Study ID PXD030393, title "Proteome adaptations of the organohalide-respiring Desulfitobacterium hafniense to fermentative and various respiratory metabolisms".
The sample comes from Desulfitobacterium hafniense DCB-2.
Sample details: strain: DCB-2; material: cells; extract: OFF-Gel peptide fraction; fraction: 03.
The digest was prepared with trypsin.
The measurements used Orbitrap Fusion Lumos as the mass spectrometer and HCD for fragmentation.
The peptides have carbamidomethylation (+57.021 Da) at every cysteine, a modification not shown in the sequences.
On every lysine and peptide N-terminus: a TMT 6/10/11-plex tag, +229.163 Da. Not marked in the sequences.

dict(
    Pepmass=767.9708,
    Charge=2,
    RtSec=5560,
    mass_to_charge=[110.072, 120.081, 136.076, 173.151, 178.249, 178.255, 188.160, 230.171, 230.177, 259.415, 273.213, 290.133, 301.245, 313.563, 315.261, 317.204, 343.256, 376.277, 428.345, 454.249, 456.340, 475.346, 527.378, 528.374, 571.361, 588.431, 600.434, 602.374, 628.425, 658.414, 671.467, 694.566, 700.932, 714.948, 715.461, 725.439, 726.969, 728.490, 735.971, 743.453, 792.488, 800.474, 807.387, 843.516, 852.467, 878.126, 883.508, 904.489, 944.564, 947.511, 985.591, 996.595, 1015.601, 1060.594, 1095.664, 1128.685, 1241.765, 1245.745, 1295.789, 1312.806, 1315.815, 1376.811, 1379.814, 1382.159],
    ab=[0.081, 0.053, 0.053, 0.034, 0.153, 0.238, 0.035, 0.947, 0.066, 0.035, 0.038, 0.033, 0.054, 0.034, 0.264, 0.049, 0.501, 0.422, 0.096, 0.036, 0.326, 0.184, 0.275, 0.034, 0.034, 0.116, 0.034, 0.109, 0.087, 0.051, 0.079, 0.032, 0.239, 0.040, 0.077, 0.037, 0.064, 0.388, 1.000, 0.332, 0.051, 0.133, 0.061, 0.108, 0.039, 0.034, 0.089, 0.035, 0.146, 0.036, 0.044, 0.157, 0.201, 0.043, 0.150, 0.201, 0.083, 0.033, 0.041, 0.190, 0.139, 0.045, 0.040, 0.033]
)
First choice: LLATDGM[+15.9949]LVK (99%)
Mods: oxidation on M7; Chemical formula: C63[13C]8H125N13[15N]2O19S; Theoretical neutral mass: 1533.9206 Da; Mass error: +4.2 ppm; Bond coverage: 9 of 9; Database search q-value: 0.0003; Species: Desulfitobacterium hafniense; Precursor neutral mass: 1533.927 Da; Order taken from the database: none
Peaks accounted for: 230.171 = intact tag, 315.261 = a1, 343.256 = b1, 376.277 = y1, 428.345 = a2, 456.340 = b2, 475.346 = y2, 527.378 = b3, 588.431 = y3, 600.434 = a4, 628.425 = b4, 671.467 = y4-CH4SO, 715.461 = a5, 725.439 = b5-H2O, 728.490 = y5-CH4SO, 735.971 = precursor-CH4SO++, 743.453 = b5, 792.488 = y5, 800.474 = b6, 843.516 = y6-CH4SO, 883.508 = b7-CH4SO, 944.564 = y7-CH4SO, 947.511 = b7, 996.595 = b8-CH4SO, 1015.601 = y8-CH4SO, 1060.594 = b8, 1095.664 = b9-CH4SO, 1128.685 = y9-CH4SO